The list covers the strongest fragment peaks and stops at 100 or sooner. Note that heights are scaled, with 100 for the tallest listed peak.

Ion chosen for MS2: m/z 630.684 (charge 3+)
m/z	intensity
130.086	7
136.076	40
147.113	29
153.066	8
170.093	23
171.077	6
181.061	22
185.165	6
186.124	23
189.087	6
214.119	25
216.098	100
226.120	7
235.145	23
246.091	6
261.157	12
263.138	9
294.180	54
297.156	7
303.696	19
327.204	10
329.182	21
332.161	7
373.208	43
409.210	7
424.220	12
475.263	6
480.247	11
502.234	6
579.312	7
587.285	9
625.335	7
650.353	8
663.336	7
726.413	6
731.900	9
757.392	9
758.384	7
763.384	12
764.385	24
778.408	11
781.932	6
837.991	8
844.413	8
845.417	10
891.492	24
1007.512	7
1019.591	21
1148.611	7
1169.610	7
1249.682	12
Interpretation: SQLVNVTEKLQAVADFK
Reliability: 99%
Next best: none in contention
Modifications: none | Intensity explained: 52% | Protein: Homoserine dehydrogenase (IGS65_003390, A0AAX1K4B2) | Taxon: Streptococcus mutans | Residues the ladder does not order: S1-Q2, N5-V6
Fragment matches: y1 (147.11) | y2 (294.18) | y3 (409.21) | y4 (480.25) | y5 (579.31) | y6 (650.35) | y7 (778.41) | y8 (891.49) | y9 (1019.59) | y10 (1148.61) | y11 (1249.68) | y11++ (625.34) | y13++ (731.90) | y15++ (837.99) | b2 (216.10) | b3 (329.18) | y1-NH3 (130.09) | internal VN-CO (186.12) | internal VN (214.12) | internal LVN (327.20)

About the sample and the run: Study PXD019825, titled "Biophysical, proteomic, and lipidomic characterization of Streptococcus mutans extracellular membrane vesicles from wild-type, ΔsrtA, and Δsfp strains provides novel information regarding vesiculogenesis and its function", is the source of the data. Species: Streptococcus mutans serotype C. Peptides were generated by digestion with trypsin. Measured on Q Exactive HF.